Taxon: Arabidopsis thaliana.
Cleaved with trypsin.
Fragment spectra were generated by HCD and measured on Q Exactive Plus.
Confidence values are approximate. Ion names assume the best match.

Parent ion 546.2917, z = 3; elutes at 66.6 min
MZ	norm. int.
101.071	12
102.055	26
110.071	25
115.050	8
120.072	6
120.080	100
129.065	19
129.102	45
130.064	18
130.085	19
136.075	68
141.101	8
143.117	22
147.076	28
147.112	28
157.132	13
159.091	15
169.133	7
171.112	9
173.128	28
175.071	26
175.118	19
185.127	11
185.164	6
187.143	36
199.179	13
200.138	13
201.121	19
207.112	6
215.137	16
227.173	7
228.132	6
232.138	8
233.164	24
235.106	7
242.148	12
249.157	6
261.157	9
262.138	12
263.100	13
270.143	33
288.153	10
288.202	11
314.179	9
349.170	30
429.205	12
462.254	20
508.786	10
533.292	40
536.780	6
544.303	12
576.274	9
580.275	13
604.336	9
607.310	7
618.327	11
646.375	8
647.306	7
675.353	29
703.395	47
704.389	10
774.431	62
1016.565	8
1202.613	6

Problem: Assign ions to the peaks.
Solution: 147.11 = y1 +K; 262.14 = y2 +D; 349.17 = y3 +S; 462.25 = y4 +L; 533.29 = y5 +A; 646.38 = y6 +I; 703.40 = y7 +G; 774.43 = y8 +A; 1016.57 = y9 +K[GG]; 508.79 = y9 2+; 544.30 = y10 2+ +A; 675.35 = y12 2+ +FD; 175.07 = b2 +SS; 288.15 = b3 +I; 129.10 = y1-H2O; 130.09 = y1-NH3; 270.14 = b3-H2O; 147.08 = a2; 101.07 = internal-AG-CO; 129.07 = internal-AG; 143.12 = internal-GI-CO; 157.13 = internal-IA-CO; 171.11 = internal-GI; 173.13 = internal-SI-CO; 185.13 = internal-IA; 201.12 = internal-SI; 233.16 = internal-IF-CO; 235.11 = internal-FD-CO; 242.15 = internal-AGI; 261.16 = internal-IF; 263.10 = internal-FD; 314.18 = internal-AK[GG]; 429.21 = internal-DAK[GG]; 576.27 = internal-FDAK[GG]; 120.08 = Imm-F

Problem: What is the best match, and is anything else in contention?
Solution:
  SSIFDAK[GG]AGIALSDK	99%

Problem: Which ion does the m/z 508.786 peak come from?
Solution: mz=508.786; ion=y9 2+; description=the last 9 residues (KAGIALSDK), charge 2+

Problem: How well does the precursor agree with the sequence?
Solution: We calculate m/z 546.2895, so the error is +3.9 ppm.

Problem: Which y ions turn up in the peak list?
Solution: y1, y2, y3, y4, y5, y6, y7, y8, y9, y10 and y12.